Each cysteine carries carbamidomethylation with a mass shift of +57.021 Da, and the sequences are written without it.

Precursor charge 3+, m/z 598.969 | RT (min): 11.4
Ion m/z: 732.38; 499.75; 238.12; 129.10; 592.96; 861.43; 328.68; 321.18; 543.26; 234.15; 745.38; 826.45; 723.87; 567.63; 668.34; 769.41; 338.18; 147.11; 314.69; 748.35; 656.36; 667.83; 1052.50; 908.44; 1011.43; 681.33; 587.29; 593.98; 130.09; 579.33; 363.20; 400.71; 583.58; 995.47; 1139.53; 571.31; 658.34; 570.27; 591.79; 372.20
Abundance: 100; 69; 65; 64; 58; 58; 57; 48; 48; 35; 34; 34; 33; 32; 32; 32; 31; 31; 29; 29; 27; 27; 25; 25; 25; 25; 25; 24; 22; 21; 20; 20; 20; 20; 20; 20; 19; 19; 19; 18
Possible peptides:
1. KRFSHSGSYSSHISSK, probability 0.99
Formula: C77H119N25O25; Bond coverage: 10 of 15; Neutral mass: 1793.885 Da; Residues the ladder does not order: K1-H5
What each peak is:
y1-H2O	129.10
p-H2O^3	592.96
b5^2	328.68
y3	321.18
y2	234.15
y7	745.38
int SHI	338.18
y1	147.11
b5	656.36
y10	1052.50
y8	908.44
b12^2	681.33
y1-NH3	130.09
b6-H2O^2	363.20
b7^2	400.71
y9	995.47
y11	1139.53
y5	571.31
y11^2	570.27
b6^2	372.20

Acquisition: The biological material was derived from Homo sapiens. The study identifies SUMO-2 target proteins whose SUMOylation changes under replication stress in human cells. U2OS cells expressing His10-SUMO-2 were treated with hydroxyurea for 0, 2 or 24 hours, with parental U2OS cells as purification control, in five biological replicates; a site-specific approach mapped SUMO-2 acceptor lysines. Experimental condition: strain: U2OS; treatment: hydroxyurea; time: 24 h; extract: His10-SUMO-2 conjugate purification (denaturing). Peptides were generated by digestion with trypsin. Note that fragmentation was by HCD.